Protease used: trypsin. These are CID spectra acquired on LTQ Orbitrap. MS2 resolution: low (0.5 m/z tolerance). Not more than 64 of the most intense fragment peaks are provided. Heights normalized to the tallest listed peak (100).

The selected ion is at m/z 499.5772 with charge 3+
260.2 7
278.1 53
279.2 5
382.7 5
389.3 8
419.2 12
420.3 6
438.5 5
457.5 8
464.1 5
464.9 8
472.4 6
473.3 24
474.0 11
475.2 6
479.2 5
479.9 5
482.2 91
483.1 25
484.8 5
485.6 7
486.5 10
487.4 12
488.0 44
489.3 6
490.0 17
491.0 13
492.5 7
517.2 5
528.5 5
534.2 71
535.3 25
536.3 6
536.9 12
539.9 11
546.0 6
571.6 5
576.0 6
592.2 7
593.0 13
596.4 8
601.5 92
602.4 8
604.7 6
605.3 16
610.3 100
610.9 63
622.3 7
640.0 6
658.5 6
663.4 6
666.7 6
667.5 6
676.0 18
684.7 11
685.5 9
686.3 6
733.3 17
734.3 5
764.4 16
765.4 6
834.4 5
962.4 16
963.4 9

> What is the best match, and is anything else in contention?
RFDDAQTQKEMK
Conf.: 99%

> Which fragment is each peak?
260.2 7 y2-H2O
278.1 53 y2
279.2 5 unassigned
382.7 5 y6++
389.3 8 unassigned
419.2 12 b3
420.3 6 unassigned
438.5 5 unassigned
457.5 8 unassigned
464.1 5 unassigned
464.9 8 unassigned
472.4 6 unassigned
473.3 24 unassigned
474.0 11 unassigned
475.2 6 unassigned
479.2 5 unassigned
479.9 5 unassigned
482.2 91 unassigned
483.1 25 unassigned
484.8 5 unassigned
485.6 7 unassigned
486.5 10 unassigned
487.4 12 unassigned
488.0 44 unassigned
489.3 6 unassigned
490.0 17 unassigned
491.0 13 unassigned
492.5 7 unassigned
517.2 5 unassigned
528.5 5 unassigned
534.2 71 b4
535.3 25 y4
536.3 6 y4 isotope
536.9 12 b9-H2O++
539.9 11 y9++
546.0 6 unassigned
571.6 5 unassigned
576.0 6 unassigned
592.2 7 unassigned
593.0 13 unassigned
596.4 8 unassigned
601.5 92 b10-H2O++
602.4 8 unassigned
604.7 6 unassigned
605.3 16 b5
610.3 100 b10++
610.9 63 unassigned
622.3 7 unassigned
640.0 6 unassigned
658.5 6 unassigned
663.4 6 y5
666.7 6 unassigned
667.5 6 unassigned
676.0 18 b11++
684.7 11 unassigned
685.5 9 unassigned
686.3 6 unassigned
733.3 17 b6
734.3 5 b6 isotope
764.4 16 y6
765.4 6 y6 isotope
834.4 5 b7
962.4 16 b8
963.4 9 unassigned

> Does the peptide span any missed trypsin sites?
Missed sites: 2, after R1 and K9.

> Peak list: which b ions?
b3, b4, b5, b6, b7, b8, b10 and b11.